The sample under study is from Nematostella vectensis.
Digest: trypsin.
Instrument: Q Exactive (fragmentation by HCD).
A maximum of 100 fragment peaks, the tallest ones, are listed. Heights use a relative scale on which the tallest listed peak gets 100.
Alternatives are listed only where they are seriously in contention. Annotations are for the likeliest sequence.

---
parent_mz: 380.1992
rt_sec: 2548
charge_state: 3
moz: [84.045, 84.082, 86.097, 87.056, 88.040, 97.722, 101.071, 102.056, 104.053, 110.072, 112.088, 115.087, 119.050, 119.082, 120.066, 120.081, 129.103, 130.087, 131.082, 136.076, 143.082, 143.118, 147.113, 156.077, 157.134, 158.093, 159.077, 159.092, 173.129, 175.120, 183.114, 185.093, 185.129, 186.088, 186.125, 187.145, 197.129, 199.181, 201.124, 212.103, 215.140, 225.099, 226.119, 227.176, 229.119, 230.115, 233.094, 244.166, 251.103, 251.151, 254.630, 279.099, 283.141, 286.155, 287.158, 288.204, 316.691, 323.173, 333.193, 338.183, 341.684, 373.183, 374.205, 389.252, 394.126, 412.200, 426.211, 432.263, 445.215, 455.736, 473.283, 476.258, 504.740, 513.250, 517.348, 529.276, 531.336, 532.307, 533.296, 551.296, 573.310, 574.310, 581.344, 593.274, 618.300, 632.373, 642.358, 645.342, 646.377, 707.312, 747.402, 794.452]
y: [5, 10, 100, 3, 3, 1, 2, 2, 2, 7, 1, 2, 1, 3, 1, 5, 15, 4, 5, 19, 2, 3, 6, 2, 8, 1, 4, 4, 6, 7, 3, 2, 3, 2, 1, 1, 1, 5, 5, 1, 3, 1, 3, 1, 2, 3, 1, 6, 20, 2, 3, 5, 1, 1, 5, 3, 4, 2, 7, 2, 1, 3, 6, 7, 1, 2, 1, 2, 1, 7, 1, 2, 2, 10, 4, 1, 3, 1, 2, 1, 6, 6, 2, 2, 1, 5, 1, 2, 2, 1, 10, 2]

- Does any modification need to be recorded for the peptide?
  The answer is no.

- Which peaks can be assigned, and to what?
  y1 +R: 175.120
y2 +L: 288.204
y3 +T: 389.252
y4 +K: 517.348
y5 +D: 632.373
y5++: 316.691
y6 +D: 747.402
y6++: 374.205
y7++ +Y: 455.736
y8++ +D: 513.250
b2 +ID: 229.119
y1-NH3: 158.093
y3-H2O++: 186.125
y8-NH3++: 504.740
a2: 201.124
int TL-CO: 187.145
int TL-H2O: 197.129
int TL: 215.140
int DY-CO: 251.103
int DY: 279.099
int DYD: 394.126
K-NH3 immonium: 84.082
L/I immonium: 86.097
D immonium: 88.040
R-NH3 immonium: 112.088
Y immonium: 136.076

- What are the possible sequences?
  IDYDDKTLR [99%]

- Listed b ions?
  b2.

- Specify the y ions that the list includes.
  y1, y2, y3, y4, y5, y6, y7 and y8.

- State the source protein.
  Alpha-mannosidase (NEMVEDRAFT_v1g244860, A7SFA1), residues 198 to 206.

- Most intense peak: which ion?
  m/z 86.097 is due to L/I immonium, that is, the immonium ion of leucine or isoleucine.